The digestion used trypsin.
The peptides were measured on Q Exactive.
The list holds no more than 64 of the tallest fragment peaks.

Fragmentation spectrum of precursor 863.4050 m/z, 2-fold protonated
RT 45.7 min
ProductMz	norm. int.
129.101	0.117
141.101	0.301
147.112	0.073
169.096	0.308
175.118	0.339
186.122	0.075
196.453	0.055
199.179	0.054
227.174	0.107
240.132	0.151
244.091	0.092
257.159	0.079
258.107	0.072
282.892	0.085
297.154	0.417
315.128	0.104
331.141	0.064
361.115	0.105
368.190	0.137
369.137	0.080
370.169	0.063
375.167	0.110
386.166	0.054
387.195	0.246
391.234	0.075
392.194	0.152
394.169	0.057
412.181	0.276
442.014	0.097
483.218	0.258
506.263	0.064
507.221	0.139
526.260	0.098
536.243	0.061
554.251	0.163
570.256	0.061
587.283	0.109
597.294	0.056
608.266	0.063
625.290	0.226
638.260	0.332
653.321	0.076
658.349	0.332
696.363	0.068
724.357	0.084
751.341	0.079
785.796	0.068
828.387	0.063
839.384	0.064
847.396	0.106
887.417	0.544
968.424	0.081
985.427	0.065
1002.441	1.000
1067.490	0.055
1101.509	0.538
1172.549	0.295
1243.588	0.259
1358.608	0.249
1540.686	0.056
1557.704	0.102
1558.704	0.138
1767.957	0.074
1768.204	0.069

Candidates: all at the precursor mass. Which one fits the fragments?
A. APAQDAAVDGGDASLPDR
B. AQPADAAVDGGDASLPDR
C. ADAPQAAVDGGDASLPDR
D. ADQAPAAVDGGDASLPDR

Candidate A. Matched b and y ions stand at 18 for A, 16 for B, 14 for C and 15 for D.

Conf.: almost certain, 99%
Peak annotations: 1002.441: y10, 887.417: y9, 1101.509: y11, 297.154: internal-PAQ, 175.118: y1, 658.349: y6, 169.096: b2, 141.101: a2, 1172.549: y12, 412.181: internal-PAQD, 1243.588: y13, 483.218: b5, 1358.608: y14, 387.195: y3, 625.290: b7, 554.251: b6, 240.132: b3, 1558.704: y16 isotope, 368.190: b4, 315.128: internal-AQD, 1557.704: y16, 526.260: a6, 244.091: internal-QD, 724.357: b8, 258.107: internal-DAA, 696.363: a8, 839.384: b9, 608.266: b7-17, 370.169: y3-17, 536.243: b6-18, 597.294: a7, 1540.686: y16-17, 386.166: internal-AQDA